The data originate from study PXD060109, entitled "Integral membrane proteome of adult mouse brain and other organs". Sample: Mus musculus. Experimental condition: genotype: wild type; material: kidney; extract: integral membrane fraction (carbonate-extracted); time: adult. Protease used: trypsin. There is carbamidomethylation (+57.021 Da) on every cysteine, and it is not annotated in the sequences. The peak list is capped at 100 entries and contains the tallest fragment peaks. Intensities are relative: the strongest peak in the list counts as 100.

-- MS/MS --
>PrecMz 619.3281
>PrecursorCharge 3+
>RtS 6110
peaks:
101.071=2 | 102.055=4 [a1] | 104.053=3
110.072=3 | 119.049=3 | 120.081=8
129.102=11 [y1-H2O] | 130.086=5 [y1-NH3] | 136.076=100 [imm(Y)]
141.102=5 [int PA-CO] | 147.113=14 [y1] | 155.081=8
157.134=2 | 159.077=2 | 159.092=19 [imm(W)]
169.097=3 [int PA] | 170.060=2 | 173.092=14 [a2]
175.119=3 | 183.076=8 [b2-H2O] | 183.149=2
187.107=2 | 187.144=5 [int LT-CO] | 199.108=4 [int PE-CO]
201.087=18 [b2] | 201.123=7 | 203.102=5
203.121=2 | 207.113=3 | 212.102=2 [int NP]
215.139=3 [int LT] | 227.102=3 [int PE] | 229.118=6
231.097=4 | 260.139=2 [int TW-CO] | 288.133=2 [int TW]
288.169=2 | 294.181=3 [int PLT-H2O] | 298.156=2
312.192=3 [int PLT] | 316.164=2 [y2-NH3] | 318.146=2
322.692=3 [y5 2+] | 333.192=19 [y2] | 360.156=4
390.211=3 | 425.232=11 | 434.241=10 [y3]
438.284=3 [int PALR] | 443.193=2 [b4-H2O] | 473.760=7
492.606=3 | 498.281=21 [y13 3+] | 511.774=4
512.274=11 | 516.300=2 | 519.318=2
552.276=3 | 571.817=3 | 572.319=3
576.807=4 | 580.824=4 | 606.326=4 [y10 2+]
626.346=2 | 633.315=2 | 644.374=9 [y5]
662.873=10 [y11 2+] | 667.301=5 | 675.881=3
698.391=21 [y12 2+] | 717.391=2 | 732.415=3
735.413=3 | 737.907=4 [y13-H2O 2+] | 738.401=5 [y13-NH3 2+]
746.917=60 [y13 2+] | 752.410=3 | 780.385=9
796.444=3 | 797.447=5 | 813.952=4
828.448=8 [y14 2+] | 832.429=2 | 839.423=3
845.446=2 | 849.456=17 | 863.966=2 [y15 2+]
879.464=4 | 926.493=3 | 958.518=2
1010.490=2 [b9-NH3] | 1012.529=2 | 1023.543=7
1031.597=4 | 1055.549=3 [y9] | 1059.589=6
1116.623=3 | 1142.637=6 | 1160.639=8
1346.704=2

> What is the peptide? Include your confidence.
EAYPALRPEANPLTWK
Confidence: 99%